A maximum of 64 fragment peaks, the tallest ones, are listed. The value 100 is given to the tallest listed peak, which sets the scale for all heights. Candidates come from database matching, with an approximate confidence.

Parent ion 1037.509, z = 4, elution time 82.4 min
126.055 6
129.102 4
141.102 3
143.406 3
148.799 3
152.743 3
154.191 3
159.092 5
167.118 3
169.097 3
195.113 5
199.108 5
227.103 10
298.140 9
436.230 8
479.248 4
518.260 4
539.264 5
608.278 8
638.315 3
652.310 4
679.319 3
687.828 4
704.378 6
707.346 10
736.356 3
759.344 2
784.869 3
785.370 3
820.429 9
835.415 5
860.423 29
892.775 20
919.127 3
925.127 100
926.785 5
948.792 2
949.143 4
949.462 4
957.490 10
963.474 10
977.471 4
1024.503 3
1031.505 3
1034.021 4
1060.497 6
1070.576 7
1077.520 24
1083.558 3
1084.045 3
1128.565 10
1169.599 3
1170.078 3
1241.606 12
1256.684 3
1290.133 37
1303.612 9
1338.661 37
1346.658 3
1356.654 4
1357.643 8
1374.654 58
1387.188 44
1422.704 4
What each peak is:
* 925.127 = y24+++
* 1374.654 = b11
* 1387.188 = y24++
* 1290.133 = y22++
* 1338.661 = y23++
* 860.423 = y22+++
* 1077.520 = b8
* 892.775 = y23+++
* 1241.606 = y21++
* 227.103 = int PE
* 1128.565 = y19++
* 963.474 = b7
* 957.490 = y8
* 707.346 = y6
* 298.140 = int PEA
* 820.429 = y7
* 1303.612 = b10
* 608.278 = y5
* 436.230 = y3
* 1070.576 = y9
* 704.378 = b5
* 1060.497 = b8-NH3
* 835.415 = b6
* 195.113 = int PP
* 159.092 = immonium W
* 199.108 = int PT
* 539.264 = b8++
* 479.248 = y8++
* 518.260 = int PPPPE
* 652.310 = b10++
* 1422.704 = y25++
* 687.828 = b11++
* 1356.654 = b11-H2O
* 679.319 = b11-NH3++
* 1346.658 = a11
* 736.356 = b12++
* 169.097 = int AP
* 141.102 = int AP-CO
* 1256.684 = y11
* 167.118 = int PP-CO
ID: KFIEWMQNPEAPPPPEPTWEEQQTSVLHLVGDNFR
How sure: very strong, 99%
Competing matches: none close
Modified residues: none; Calculated mass: 4145.9946 Da; Matched intensity: 87%; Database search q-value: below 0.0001; Taxon: Mus musculus

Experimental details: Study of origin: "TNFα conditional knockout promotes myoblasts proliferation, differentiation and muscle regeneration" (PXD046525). Species sampled: Mus musculus. The study asks how loss of TNFα in muscle affects myoblast differentiation and which proteins in the TNFα pathway change. Primary myoblasts from floxed control and TNFα conditional knockout mice were differentiated for 2 days, and their nuclear and cytoplasmic proteins were profiled separately. The sample: material: primary myoblasts; genotype: floxed control (Tnf flox); time: 2 days differentiation; extract: nuclear protein fraction. Protease: trypsin. Acquisition details: instrument Orbitrap Exploris 480, fragmentation HCD.